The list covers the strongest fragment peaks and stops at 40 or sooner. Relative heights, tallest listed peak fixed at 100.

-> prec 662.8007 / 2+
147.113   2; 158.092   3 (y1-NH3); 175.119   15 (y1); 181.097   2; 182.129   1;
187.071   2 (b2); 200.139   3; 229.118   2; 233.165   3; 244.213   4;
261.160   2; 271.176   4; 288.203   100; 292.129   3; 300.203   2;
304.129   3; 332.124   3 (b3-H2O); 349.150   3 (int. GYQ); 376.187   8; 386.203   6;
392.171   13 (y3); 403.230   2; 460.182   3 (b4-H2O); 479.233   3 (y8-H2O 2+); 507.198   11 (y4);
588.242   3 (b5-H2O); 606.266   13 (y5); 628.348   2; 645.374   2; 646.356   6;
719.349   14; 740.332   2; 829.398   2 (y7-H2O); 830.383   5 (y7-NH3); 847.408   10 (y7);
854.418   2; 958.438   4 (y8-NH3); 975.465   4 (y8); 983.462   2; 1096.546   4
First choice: EGYQQLVDGC[Carbamidomethyl]R
Estimated confidence: 0.99
Not ruled out: none
PTMs: carbamidomethylation on C10
Calculated monoisotopic mass: 1323.5877 Da
Bonds covered: 7 of 10
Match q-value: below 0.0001
Taxon: Entamoeba histolytica

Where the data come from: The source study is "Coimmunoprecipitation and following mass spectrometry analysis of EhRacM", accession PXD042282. This sample is of Entamoeba histolytica HM-1:IMSS origin. Conditions of this sample: strain: HM-1:IMSS; material: trophozoites; genotype: empty vector (pEhEx-HA mock); treatment: DSP crosslinking; medium: BIS medium; extract: anti-HA co-immunoprecipitation eluate. The proteins had been digested by trypsin. Data were collected on Orbitrap Fusion Lumos.